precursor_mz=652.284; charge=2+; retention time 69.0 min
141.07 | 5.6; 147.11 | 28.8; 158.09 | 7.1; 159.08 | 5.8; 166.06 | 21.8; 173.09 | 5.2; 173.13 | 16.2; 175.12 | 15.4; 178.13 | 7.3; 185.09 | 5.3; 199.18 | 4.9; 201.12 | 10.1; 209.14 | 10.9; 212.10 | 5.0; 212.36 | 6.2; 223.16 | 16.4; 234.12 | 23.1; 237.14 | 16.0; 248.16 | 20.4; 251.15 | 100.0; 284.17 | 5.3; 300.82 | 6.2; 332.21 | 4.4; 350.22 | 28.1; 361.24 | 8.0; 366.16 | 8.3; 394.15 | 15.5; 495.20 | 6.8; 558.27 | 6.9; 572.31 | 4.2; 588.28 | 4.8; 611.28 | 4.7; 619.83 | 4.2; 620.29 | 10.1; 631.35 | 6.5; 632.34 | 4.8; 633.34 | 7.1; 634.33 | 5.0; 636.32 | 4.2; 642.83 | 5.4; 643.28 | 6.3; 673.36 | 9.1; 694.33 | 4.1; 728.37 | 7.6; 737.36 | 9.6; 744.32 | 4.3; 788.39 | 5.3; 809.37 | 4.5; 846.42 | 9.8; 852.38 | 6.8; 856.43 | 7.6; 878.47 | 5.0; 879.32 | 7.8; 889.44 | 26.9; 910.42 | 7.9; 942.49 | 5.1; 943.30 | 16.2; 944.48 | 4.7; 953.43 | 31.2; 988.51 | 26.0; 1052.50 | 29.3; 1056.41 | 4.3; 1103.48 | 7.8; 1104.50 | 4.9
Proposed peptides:
  C[+39.9949]LHTDM[+15.9949]ADITK, probability 40%
Annotated peaks: y1+ at 147.11, y2+ at 248.16, y3+ at 361.24, a3+ at 366.16, b3+ at 394.15, b4+ at 495.20, parent-CH4SO++ at 620.29, parent-H2O++ at 643.28, y7+ at 809.37, y8-CH4SO+ at 846.42, y8+ at 910.42, b9+ at 1056.41

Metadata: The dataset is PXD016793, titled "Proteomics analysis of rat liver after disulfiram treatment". The sample was sourced from Rattus norvegicus. Recorded for this sample: strain: Sprague-Dawley; material: liver; treatment: disulfiram; dose: 100 mg/kg body weight; medium: standard diet; time: 12 weeks. Digestion: trypsin. The fragmentation method was HCD, and the measurements were made on Q Exactive.